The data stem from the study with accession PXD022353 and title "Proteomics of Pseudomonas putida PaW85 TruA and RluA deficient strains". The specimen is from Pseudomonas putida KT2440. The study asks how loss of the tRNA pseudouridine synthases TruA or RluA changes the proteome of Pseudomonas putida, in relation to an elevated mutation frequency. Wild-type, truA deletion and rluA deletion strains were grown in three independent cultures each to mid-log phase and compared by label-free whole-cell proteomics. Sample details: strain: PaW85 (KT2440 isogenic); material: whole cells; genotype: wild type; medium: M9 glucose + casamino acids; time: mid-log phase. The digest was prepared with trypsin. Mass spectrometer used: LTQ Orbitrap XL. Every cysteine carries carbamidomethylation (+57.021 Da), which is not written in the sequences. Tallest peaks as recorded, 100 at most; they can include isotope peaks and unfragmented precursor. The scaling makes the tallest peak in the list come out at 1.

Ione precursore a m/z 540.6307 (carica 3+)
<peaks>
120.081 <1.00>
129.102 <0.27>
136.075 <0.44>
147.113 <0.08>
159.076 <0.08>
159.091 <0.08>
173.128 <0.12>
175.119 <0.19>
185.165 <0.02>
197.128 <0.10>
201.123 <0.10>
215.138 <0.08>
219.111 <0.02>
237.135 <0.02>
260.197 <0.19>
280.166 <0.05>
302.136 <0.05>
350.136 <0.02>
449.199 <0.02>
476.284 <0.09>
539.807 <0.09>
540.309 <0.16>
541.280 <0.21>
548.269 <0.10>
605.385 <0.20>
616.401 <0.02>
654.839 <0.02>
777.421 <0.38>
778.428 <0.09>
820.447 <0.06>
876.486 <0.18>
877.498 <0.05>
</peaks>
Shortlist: {"TEAFVPVVGDGFLLR": "very strong"}
Modified residues: none
Elemental formula: C76H118N18O21
Monoisotopic mass: 1618.8719 Da
Precursor mass error: -1.0 ppm
Matched intensity: 51%
Bonds covered: 7 of 14
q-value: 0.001
Protein match: Ecotin (eco, Q88IC7)
Position in protein: 111-125
Species: Pseudomonas putida
Order not fixed by the main ion series: T1-A3, P6-V7, G9-D10, G11-L14
Peaks accounted for: imm(F) = 120.081 | y(1) = 175.119 | int(VP) = 197.128 | int(AF) = 219.111 | b(3) = 302.136 | b(4) = 449.199 | b(5) = 548.269 | y(5) = 605.385 | y(7) = 777.421 | y(7) isotope = 778.428 | y(8) = 876.486